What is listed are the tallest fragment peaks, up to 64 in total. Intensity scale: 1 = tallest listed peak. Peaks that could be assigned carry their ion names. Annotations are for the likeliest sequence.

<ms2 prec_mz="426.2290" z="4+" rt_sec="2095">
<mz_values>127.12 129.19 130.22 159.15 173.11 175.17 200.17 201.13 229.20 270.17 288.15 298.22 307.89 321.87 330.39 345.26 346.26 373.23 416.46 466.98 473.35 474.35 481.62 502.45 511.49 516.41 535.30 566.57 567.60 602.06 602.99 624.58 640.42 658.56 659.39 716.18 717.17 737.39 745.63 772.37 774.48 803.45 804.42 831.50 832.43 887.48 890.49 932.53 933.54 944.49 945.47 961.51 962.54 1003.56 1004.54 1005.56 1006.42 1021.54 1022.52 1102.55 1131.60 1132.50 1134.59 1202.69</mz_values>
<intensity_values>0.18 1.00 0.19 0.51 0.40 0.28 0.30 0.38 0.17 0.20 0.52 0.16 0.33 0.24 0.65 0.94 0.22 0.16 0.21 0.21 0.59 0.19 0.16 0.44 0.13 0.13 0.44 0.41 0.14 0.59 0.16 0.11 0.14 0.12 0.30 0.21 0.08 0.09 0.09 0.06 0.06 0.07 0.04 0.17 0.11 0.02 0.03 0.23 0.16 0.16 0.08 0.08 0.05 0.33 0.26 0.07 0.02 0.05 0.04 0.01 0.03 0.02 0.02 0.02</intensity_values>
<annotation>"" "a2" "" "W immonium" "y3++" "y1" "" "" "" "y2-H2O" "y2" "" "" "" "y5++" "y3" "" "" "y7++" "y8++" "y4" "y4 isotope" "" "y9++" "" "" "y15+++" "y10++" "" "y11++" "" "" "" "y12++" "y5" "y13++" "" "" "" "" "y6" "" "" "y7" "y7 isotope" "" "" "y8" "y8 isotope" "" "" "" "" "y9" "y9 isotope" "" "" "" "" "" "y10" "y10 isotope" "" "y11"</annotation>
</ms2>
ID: VGDDIAKATGDWKGLR
Reliability: very high
Theoretical neutral mass: 1700.8846 Da
Precursor mass error: +1.4 ppm
Explained intensity: 69%
Cleavages seen: 14 of 15
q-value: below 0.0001
Protein match: Large ribosomal subunit protein uL11 (Rpl12, P35979)
Position in protein: 42-57
Organism: Mus musculus

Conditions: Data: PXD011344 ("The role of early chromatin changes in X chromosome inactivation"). organism=Mus musculus. The sample: strain: TX1072 female embryonic stem cell line or derived clone; material: embryonic stem cell nuclear extract; extract: anti-FLAG immunoprecipitation, on-bead digest. Protein digestion was performed with trypsin. These are HCD spectra acquired on Orbitrap Fusion. Expect fragment mass errors of up to 0.5 m/z.